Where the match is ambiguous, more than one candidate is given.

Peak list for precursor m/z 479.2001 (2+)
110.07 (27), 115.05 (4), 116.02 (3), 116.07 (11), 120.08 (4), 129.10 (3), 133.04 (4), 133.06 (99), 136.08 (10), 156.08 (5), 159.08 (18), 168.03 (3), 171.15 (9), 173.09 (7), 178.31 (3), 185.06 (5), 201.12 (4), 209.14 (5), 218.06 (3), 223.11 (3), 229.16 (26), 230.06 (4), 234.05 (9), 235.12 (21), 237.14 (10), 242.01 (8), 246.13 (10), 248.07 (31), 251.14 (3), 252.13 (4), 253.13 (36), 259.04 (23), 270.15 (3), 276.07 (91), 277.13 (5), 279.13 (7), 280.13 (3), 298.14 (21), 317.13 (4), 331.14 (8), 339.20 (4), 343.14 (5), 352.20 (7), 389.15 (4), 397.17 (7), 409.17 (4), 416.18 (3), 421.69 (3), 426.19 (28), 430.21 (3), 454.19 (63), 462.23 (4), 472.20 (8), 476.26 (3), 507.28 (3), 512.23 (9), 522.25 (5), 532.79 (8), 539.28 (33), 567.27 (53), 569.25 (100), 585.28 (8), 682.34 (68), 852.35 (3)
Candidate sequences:
#1 DC[Carbamidomethyl]LGC[Carbamidomethyl]VHP (confidence 0.99)
Chemical formula: C38H60N12O13S2
Calculated mass: 956.3844 Da
Precursor mass error: +1.3 ppm
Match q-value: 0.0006
Species: Homo sapiens
Precursor neutral mass: 956.386 Da
Residues whose order the peaks leave open: none
Fragment annotation:
mz,ion
116.07,y1
253.13,y2
352.20,y3
512.23,y4
569.25,y5
682.34,y6
421.69,y7++
276.07,b2
389.15,b3
235.12,y2-H2O
248.07,a2
317.13,int(GC[Carbamidomethyl]V)
331.14,int(C[Carbamidomethyl]LG)
397.17,int(C[Carbamidomethyl]VH)
430.21,int(LGC[Carbamidomethyl]V)
454.19,int(GC[Carbamidomethyl]VH)
110.07,immonium H
133.04,immonium C(cam)

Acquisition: The sample was taken from Homo sapiens. Recorded for this sample: method: Orbitrap Fusion Lumos, chymotrypsin digest, EThcD. The peptides result from digestion with chymotrypsin. Fragment ions were generated by HCD.